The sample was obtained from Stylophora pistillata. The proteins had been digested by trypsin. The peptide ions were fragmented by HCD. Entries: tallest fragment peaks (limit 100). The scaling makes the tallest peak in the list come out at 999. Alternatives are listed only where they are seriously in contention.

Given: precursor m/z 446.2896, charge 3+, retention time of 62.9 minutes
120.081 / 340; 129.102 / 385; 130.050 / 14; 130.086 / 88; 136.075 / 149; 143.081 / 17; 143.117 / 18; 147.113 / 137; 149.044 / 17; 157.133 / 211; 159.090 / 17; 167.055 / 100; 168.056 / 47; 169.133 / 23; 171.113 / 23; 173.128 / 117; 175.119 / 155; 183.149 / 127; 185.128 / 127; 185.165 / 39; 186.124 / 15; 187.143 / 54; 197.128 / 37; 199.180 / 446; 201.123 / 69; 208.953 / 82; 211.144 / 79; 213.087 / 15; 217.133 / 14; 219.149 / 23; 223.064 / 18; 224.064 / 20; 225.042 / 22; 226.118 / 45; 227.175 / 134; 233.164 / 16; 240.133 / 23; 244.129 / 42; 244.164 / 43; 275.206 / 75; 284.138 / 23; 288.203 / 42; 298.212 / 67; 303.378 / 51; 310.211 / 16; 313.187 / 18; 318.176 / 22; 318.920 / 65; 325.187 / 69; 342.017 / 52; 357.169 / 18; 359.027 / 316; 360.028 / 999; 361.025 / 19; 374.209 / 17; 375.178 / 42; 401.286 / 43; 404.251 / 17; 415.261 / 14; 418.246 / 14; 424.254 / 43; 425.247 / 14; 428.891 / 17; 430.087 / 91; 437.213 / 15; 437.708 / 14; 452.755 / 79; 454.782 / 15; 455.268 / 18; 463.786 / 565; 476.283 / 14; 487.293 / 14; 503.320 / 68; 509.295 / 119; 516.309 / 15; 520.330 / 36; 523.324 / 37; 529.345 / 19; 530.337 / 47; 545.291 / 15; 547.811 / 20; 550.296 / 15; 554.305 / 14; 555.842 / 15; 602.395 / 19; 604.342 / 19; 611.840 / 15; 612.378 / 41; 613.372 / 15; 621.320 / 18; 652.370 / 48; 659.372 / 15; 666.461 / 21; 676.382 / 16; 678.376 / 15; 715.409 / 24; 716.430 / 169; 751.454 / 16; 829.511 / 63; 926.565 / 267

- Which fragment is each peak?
  * 147.113 = y1
* 275.206 = y2
* 404.251 = y3
* 503.320 = y4
* 602.395 = y5
* 716.430 = y6
* 829.511 = y7
* 415.261 = y7++
* 926.565 = y8
* 463.786 = y8++
* 520.330 = y9++
* 555.842 = y10++
* 227.175 = b2
* 298.212 = b3
* 129.102 = y1-H2O
* 130.086 = y1-NH3
* 454.782 = y8-H2O++
* 455.268 = y8-NH3++
* 199.180 = a2
* 313.187 = int(NVV)
* 325.187 = int(PLN)
* 424.254 = int(PLNV)
* 523.324 = int(PLNVV)
* 652.370 = int(PLNVVE)

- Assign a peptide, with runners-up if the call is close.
  LIALPLNVVEKK
Certainty: 99%